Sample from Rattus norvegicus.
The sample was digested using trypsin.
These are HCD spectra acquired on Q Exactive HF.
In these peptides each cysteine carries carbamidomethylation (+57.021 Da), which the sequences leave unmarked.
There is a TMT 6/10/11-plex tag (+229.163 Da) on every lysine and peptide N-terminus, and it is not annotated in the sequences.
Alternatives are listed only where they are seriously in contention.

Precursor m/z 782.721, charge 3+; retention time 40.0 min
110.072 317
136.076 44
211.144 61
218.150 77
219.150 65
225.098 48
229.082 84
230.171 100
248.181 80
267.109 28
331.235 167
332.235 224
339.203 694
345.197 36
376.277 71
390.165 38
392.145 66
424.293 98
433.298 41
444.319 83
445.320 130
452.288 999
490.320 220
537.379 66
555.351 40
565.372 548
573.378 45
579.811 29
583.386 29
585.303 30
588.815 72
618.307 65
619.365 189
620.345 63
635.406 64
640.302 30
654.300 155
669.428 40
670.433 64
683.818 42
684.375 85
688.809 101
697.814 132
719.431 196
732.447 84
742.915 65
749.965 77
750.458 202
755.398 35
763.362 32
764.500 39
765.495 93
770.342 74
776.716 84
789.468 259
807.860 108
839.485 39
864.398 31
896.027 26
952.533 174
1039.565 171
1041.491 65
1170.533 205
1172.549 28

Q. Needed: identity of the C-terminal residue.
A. Lysine (K)

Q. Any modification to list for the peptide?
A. Nope.

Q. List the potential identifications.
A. DWSYPYEHSYGLEGGK (firm, 99%)

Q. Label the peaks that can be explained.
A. {"110.07": "imm. H", "136.08": "imm. Y", "230.17": "whole tag", "345.20": "b1", "376.28": "y1", "390.17": "internal-PYE", "433.30": "y2", "490.32": "y3", "579.81": "y9-H2O^2", "588.82": "y9^2", "618.31": "b3", "619.37": "y4", "654.30": "b8^2", "688.81": "b9-H2O^2", "697.81": "b9^2", "732.45": "y5", "763.36": "b4-H2O", "770.34": "b10-H2O^2", "776.72": "p-H2O^3", "789.47": "y6", "807.86": "b11^2", "864.40": "b12^2", "952.53": "y7", "1039.57": "y8", "1041.49": "b6", "1170.53": "b7"}

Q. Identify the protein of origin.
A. Atlastin GTPase 2 (Atl2, A0ABK0L7Q4), residues 245 to 260; number of other genes with the same peptide: 1.